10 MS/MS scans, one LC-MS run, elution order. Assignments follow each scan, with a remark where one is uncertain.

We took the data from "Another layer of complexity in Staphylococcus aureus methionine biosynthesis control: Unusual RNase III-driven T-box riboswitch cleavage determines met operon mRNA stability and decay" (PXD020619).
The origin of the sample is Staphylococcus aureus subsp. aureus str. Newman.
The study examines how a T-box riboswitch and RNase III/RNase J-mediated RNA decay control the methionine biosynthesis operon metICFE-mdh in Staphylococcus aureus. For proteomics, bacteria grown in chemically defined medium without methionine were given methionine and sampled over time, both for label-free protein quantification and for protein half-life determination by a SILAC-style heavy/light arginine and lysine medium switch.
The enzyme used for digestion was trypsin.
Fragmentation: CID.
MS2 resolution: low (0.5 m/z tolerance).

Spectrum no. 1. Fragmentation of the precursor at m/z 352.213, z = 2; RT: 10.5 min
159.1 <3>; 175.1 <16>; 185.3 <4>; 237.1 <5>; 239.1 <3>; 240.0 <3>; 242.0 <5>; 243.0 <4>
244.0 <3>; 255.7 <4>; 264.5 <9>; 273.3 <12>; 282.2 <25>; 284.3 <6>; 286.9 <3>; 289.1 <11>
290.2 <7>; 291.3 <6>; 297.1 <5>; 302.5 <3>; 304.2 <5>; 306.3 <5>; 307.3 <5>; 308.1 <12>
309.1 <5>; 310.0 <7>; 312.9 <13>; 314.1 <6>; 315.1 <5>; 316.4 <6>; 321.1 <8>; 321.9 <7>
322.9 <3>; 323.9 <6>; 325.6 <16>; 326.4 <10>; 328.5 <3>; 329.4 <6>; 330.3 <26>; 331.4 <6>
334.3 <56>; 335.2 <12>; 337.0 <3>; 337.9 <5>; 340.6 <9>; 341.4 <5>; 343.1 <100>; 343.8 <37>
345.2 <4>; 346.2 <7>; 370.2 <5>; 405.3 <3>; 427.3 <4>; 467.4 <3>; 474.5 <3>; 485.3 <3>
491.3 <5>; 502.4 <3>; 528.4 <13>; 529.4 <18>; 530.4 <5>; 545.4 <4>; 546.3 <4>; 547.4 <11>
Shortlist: no reliable match
Neutral mass: 702.411 Da

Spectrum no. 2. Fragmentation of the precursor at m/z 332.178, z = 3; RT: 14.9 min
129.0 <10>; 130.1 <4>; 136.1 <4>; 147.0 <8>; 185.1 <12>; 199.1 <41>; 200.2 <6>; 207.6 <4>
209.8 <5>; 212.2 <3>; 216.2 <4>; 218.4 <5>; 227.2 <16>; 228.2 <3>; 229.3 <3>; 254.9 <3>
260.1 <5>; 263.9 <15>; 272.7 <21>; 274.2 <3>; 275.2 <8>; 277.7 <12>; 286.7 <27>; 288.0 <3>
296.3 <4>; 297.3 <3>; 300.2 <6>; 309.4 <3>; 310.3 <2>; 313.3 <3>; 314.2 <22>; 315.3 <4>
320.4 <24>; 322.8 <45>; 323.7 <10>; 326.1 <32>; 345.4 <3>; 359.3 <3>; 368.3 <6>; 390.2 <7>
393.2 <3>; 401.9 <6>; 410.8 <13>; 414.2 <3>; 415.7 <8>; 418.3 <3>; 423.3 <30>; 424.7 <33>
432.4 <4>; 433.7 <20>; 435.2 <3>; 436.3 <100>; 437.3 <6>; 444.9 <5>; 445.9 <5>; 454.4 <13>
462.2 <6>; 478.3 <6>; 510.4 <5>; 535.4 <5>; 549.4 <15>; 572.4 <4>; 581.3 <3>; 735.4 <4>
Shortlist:
  TGNYIADLK [fair, 65%]
Neutral mass: 993.512 Da
Fragment matches: 129.0 y1-H2O, 136.1 immonium Y, 147.0 y1, 326.1 parent-H2O+++, 415.7 b8-H2O++, 424.7 b8++, 436.3 b4, 437.3 b4 13C, 549.4 b5, 735.4 b7

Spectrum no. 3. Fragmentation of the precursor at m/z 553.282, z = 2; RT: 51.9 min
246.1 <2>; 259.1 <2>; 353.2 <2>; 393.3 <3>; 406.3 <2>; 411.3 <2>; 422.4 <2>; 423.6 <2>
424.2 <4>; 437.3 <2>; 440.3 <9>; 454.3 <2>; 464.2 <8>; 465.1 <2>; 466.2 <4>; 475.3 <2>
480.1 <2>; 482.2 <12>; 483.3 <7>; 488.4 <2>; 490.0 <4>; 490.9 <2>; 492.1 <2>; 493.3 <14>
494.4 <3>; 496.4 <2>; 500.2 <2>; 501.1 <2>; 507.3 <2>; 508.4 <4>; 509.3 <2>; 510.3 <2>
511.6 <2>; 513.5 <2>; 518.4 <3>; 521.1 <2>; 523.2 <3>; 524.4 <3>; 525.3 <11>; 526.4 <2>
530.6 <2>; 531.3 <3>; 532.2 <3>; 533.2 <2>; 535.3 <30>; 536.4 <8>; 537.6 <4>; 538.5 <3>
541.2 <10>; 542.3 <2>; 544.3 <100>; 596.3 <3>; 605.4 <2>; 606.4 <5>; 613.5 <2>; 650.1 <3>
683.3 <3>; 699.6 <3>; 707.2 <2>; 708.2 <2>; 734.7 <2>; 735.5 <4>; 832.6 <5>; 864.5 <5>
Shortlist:
  QIEELSMQK [good, 90%]
Modified residues: none; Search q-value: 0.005; Protein: Uncharacterized protein (NWMN_1924, A0A0H3K9G6); Neutral mass: 1104.549 Da
Fragment matches: 353.2 b3-H2O, 406.3 y3, 475.3 y4-H2O, 482.2 b4-H2O, 493.3 y4, 494.4 y4 13C, 544.3 parent-H2O++, 596.3 b5-NH3, 606.4 y5, 683.3 b6-NH3, 735.5 y6, 864.5 y7

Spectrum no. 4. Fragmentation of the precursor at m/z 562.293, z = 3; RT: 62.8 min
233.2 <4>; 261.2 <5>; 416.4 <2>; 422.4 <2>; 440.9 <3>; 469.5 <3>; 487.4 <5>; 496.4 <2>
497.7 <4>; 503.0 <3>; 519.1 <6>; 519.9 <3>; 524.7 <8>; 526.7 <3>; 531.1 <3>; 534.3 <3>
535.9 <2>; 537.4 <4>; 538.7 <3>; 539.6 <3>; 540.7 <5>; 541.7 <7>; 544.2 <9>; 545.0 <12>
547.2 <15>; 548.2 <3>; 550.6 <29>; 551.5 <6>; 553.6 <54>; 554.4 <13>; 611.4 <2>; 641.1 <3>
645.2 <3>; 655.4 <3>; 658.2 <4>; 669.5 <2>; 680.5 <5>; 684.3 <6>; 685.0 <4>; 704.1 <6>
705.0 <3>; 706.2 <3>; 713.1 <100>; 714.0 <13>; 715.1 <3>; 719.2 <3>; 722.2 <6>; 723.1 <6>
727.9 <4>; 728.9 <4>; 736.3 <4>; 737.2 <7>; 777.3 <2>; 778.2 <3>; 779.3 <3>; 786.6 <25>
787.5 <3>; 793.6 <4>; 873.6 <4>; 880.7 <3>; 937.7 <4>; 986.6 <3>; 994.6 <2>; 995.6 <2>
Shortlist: no confident match
Neutral mass: 1683.857 Da

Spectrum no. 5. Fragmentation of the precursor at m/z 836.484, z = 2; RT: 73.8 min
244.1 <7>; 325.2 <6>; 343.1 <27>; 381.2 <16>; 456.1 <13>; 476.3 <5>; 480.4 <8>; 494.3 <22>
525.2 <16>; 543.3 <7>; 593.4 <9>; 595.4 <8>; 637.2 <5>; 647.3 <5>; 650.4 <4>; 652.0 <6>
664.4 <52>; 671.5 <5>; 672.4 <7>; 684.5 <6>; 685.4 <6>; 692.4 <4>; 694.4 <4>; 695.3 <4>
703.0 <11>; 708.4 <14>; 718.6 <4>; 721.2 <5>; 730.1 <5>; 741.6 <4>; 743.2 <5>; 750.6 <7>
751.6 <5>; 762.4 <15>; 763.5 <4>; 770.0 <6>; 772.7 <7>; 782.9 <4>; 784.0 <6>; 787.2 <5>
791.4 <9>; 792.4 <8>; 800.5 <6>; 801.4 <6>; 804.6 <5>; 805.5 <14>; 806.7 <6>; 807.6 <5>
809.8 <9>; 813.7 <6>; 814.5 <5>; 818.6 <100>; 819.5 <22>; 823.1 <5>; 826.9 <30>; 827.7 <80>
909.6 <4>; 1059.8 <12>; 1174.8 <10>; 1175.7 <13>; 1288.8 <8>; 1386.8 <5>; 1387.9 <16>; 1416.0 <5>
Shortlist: no peptide assigned
Neutral mass: 1670.953 Da

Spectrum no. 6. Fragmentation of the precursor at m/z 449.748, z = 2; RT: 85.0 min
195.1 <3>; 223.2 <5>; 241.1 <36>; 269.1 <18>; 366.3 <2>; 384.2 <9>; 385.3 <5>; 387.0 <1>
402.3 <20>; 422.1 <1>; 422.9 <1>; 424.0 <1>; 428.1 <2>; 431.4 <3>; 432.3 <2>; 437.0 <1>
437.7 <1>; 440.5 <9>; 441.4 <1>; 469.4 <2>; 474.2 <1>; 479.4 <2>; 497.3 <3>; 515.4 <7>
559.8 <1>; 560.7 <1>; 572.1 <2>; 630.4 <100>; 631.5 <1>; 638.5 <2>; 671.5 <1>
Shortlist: no confident match
Neutral mass: 897.481 Da

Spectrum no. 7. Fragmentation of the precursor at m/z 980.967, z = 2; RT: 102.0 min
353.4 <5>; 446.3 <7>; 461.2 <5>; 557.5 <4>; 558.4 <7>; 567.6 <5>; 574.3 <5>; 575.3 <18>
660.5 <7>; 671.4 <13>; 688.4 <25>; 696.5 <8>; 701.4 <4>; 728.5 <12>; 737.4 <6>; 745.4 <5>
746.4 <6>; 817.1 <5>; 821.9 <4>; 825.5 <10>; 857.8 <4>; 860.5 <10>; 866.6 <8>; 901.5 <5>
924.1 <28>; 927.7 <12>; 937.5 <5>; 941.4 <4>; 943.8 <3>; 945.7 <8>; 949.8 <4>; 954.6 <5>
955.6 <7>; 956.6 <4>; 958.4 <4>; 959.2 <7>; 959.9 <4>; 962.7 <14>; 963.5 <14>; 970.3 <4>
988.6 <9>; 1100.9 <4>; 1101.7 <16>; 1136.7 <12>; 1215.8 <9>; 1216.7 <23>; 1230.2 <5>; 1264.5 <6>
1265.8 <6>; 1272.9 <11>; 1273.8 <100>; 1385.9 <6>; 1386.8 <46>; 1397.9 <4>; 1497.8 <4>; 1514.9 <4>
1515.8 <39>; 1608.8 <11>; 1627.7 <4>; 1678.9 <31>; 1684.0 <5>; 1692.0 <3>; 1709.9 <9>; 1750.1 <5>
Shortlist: none found
Neutral mass: 1959.919 Da

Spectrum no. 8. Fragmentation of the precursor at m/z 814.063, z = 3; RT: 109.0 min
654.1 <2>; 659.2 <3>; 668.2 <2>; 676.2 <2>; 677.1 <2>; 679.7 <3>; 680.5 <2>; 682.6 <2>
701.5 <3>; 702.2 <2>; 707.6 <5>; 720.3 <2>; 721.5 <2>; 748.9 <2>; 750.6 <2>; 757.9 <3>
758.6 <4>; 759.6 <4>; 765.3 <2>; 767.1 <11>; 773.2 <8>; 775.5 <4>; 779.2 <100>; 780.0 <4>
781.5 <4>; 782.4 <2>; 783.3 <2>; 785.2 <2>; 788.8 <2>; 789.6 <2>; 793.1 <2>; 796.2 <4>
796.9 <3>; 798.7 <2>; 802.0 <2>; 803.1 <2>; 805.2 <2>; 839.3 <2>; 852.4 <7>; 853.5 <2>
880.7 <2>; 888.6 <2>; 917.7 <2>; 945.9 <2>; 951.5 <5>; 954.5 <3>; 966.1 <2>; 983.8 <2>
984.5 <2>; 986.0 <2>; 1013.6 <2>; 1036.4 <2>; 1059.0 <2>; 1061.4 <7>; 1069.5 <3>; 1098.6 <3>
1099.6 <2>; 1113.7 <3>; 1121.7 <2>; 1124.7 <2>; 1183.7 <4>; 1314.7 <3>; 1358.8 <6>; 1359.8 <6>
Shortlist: not identified
Neutral mass: 2439.167 Da

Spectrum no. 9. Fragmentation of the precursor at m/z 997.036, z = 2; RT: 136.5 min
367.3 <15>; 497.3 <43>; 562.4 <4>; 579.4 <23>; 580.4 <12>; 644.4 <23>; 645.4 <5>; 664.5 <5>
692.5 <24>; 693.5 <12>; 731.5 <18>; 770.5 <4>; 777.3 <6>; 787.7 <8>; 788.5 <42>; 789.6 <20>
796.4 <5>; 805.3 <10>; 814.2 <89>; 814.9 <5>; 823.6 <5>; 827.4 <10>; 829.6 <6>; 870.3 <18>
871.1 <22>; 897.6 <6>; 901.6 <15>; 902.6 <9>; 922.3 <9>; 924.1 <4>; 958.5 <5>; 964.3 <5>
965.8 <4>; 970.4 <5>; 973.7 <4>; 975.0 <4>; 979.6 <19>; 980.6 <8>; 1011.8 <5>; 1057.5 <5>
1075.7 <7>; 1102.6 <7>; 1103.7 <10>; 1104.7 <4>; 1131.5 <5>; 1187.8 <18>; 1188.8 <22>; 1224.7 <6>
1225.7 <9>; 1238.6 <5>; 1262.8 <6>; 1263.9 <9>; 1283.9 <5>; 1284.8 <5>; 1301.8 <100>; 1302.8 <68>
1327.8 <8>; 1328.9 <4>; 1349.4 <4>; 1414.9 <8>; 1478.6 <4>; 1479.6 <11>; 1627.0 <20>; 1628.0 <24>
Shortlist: no confident match
Neutral mass: 1992.057 Da

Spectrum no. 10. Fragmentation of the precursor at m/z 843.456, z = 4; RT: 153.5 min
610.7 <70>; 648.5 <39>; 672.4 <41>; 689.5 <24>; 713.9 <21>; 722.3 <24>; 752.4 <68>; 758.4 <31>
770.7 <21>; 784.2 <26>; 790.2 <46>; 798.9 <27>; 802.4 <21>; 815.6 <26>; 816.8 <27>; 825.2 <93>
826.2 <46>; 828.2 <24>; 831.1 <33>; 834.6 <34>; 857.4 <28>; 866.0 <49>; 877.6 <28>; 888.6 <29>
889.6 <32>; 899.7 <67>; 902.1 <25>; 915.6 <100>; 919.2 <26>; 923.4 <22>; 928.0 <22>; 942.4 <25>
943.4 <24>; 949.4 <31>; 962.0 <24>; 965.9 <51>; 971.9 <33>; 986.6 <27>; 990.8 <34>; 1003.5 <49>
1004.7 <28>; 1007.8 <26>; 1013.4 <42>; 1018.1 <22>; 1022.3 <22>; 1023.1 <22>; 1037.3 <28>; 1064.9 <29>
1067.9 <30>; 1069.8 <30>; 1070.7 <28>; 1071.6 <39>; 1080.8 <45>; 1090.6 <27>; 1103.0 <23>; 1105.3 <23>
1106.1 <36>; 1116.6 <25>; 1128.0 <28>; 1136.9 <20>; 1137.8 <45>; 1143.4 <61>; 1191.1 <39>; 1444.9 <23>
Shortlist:
  GVGGHAAKPEQC[+57.0215]NDPVIVLAQLINSIQSIVSR [good, 90%]
Modified residues: carbamidomethylation on C12; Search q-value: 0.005; Protein: Peptidase M20/M25/M40 family protein (NWMN_2230, A0A0H3KA43); Neutral mass: 3369.795 Da
Fragment matches: 610.7 b18+++, 648.5 b19+++, 672.4 b20+++ or y6-NH3, 689.5 y6, 790.2 b23+++, 802.4 y7, 866.0 b17++, 877.6 y16++, 889.6 y8, 915.6 b18++, 971.9 b19++, 986.6 y9-NH3, 1003.5 y9, 1004.7 y9 13C, 1007.8 b20++, 1071.6 b21++, 1090.6 y20++, 1116.6 y10, 1128.0 b22++